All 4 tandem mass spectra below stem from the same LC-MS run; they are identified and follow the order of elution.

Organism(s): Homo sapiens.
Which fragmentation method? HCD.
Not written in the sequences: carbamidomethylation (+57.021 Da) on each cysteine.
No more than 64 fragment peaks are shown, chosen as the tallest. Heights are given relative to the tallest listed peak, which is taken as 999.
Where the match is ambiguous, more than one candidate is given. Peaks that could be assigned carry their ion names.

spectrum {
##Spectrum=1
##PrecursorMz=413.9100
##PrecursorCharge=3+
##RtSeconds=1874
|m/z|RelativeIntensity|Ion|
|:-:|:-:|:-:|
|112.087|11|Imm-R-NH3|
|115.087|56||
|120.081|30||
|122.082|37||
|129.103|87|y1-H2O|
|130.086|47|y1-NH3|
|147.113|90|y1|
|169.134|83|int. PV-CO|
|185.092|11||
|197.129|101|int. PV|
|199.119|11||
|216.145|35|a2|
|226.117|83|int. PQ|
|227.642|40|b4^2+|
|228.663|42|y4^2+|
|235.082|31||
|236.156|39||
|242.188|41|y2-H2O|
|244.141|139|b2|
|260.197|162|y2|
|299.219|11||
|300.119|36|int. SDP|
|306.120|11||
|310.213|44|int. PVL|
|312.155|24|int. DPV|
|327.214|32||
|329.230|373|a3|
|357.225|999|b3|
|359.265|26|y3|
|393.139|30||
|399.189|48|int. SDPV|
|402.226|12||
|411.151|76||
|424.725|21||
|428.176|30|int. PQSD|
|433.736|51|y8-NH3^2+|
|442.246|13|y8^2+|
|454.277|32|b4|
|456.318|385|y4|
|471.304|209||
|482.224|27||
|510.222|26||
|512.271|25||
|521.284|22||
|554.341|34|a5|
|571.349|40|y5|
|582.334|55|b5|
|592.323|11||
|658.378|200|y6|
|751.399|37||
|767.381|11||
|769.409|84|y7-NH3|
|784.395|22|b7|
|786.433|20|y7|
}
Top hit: RSLPQSDPVLK
Match confidence: 0.99

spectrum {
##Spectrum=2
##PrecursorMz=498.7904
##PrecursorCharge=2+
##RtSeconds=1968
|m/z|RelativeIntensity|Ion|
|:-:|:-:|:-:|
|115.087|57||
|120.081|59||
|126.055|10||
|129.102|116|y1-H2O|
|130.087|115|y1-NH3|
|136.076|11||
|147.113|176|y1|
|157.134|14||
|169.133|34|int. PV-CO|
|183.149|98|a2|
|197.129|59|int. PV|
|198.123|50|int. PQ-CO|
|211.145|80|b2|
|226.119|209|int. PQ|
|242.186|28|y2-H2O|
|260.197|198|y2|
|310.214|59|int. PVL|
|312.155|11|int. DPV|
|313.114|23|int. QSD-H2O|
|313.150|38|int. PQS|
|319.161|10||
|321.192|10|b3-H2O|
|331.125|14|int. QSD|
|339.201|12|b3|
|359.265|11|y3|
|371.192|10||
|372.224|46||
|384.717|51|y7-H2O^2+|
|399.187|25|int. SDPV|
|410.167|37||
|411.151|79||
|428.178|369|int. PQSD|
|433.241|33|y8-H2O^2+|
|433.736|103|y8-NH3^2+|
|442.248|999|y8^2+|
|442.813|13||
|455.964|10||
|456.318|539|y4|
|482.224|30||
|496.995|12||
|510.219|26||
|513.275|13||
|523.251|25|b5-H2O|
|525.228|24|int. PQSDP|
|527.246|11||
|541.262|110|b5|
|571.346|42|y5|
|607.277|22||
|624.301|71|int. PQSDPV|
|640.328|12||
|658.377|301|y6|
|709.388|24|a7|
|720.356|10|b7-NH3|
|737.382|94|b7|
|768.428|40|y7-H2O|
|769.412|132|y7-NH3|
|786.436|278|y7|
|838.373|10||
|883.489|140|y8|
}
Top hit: LPQSDPVLK
Match confidence: 0.99

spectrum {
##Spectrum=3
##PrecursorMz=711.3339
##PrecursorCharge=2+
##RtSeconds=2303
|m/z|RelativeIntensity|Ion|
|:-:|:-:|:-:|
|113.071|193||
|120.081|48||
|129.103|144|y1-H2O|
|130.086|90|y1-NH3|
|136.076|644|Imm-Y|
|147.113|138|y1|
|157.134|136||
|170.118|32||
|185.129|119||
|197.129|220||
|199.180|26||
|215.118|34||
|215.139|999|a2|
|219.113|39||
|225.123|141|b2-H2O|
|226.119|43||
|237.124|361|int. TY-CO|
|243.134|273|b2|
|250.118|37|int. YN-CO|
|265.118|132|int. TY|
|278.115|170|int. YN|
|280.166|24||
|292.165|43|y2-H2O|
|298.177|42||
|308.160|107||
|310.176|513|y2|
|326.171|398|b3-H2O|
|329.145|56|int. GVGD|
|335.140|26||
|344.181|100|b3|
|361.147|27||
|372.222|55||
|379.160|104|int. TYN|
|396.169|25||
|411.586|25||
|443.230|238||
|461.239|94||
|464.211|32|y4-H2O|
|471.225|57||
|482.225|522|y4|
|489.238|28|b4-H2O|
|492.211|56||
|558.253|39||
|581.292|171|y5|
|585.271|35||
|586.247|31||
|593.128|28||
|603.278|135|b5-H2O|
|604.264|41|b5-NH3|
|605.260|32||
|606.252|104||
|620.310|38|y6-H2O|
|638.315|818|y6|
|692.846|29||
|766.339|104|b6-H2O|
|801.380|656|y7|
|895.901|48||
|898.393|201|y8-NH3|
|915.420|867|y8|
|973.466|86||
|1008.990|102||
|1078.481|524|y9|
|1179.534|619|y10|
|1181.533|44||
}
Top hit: ELTYNYGVGDYK
Match confidence: 0.99

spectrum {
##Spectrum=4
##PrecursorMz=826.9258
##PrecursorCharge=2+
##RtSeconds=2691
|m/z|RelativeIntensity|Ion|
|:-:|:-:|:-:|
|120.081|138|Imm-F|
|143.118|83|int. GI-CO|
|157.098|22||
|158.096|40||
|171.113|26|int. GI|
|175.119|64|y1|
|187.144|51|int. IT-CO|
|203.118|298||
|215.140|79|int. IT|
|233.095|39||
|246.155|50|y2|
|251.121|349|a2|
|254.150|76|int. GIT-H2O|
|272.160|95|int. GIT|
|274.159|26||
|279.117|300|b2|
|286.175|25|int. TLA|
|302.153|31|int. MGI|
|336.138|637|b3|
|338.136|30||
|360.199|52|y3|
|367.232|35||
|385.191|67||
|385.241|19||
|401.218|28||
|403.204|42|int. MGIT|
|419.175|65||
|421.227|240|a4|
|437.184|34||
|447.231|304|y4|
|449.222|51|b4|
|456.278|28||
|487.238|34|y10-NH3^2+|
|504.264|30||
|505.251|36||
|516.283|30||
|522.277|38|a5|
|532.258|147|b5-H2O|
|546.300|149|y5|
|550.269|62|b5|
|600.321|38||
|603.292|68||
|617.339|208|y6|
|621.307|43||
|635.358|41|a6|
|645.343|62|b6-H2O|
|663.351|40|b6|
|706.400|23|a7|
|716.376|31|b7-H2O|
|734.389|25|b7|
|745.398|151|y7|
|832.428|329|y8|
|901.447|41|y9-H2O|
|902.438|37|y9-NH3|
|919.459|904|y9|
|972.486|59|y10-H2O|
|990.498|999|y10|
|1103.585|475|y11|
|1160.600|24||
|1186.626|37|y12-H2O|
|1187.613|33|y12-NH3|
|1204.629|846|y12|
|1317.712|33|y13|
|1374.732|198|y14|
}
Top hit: FMGITLASSQAVSNAR
Match confidence: 0.99